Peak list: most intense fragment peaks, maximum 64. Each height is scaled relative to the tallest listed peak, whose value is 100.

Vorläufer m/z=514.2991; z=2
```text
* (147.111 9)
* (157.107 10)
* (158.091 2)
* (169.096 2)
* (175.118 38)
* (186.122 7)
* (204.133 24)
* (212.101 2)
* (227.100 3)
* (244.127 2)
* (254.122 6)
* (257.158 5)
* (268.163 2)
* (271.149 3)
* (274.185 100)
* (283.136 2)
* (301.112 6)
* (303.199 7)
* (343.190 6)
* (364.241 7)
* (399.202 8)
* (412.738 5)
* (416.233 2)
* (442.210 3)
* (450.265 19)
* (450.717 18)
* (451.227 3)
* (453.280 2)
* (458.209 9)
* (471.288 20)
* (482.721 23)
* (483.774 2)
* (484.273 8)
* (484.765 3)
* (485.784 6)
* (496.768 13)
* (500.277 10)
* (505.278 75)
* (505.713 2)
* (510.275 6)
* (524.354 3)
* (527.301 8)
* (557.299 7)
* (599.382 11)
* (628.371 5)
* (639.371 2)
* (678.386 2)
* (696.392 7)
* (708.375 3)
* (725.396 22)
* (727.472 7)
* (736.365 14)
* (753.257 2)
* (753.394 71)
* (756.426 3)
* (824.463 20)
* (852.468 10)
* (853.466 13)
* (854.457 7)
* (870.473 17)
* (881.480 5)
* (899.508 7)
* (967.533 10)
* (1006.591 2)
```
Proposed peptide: GAGDKKPAVGK
Confidence: 0.99
Other contenders: none
Modified residues: none
Matched intensity: 22%
Cleavages seen: 8 of 10
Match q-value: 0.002
Measured neutral mass: 1026.584 Da
Fragment ions: 147.111 -> y1+; 158.091 -> a3+; 186.122 -> y2-H2O+; 204.133 -> y2+; 268.163 -> int PAV; 301.112 -> b4+; 303.199 -> y3+; 364.241 -> y7++; 450.265 -> y9++; 471.288 -> y5+; 485.784 -> y10++; 557.299 -> b6+; 599.382 -> y6+; 727.472 -> y7+; 824.463 -> b9+; 881.480 -> b10+

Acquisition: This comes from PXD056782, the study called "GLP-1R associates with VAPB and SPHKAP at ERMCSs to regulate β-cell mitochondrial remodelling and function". Sample species: Rattus norvegicus. Sample details: material: beta cell line (insulinoma cells); extract: anti-FLAG co-immunoprecipitate, on-bead tryptic digest. Enzyme used for proteolysis: trypsin. Mass spectrometer: Q Exactive. Fragmentation method: HCD.